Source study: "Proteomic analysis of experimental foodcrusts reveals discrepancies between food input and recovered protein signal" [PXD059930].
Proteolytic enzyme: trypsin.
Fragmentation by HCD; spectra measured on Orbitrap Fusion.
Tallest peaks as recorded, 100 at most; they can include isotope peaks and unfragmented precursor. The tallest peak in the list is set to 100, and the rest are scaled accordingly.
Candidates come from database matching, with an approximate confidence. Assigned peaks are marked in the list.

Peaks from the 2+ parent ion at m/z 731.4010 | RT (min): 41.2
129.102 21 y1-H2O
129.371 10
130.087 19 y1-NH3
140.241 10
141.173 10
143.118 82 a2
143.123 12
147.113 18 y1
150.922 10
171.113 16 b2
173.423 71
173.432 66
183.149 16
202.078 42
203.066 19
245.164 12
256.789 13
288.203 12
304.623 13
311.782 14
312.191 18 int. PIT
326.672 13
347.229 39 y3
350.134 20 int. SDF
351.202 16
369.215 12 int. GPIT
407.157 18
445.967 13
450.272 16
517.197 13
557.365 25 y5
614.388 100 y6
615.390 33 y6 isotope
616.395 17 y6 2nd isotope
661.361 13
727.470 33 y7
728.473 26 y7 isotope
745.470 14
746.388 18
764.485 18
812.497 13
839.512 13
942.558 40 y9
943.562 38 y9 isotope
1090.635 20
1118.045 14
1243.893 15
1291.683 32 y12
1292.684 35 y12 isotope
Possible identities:
- GISDFSQIGPITVK, 0.99
Modified residues: none | Calculated monoisotopic mass: 1460.7875 Da | Error: -0.0 ppm | Intensity explained: 53% | From protein: Titin isoform X1 (ttn.2, A0A1S3PNJ9) | Measured neutral mass: 1460.787 Da